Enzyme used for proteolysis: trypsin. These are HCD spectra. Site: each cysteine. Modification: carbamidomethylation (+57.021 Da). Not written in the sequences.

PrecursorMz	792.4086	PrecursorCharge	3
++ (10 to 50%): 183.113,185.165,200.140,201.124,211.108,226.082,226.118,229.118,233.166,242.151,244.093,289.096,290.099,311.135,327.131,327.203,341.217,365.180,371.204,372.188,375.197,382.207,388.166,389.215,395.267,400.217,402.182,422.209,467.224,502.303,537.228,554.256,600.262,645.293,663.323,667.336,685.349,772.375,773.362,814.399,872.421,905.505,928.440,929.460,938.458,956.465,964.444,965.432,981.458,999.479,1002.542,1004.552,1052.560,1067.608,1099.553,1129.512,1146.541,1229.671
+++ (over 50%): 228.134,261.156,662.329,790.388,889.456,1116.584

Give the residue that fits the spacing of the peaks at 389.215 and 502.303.
It works out to 113.088, which fits leucine or isoleucine (L/I) (residue mass 113.084).

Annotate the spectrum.
200.140 internal-LN-CO | 201.124 internal-DL-CO | 226.082 internal-EN-H2O | 228.134 internal-LN | 229.118 internal-DL | 242.151 internal-IQ | 244.093 internal-EN | 261.156 y2 | 289.096 internal-QC | 327.203 internal-NLV | 341.217 internal-LNL | 371.204 y3-H2O | 372.188 y3-NH3 | 382.207 b3-H2O | 388.166 internal-VQC | 389.215 y3 | 400.217 b3 | 402.182 internal-QCI | 502.303 y4 | 554.256 b5-H2O | 662.329 y5 | 667.336 b6-H2O | 685.349 b6 | 773.362 y6-NH3 | 790.388 y6 | 814.399 b7 | 872.421 y7-NH3 | 889.456 y7 | 928.440 b8 | 981.458 b9-H2O | 999.479 b9 | 1002.542 y8 | 1052.560 y18++ | 1099.553 y9-NH3 | 1116.584 y9 | 1129.512 b10-NH3 | 1146.541 b10 | 1229.671 y10

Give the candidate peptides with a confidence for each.
[Carbamyl]-EVKGDLENAFLNLVQCIQNK
P(correct): 0.98

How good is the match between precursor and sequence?
Using the theoretical m/z of 792.4056, one obtains an error of +3.7 ppm.

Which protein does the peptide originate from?
Annexin A2 (ANXA2, P07355), residues 247 to 266.

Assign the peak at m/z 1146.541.
m/z 1146.541: b10, the first 10 residues (EVKGDLENAF), charge 1+.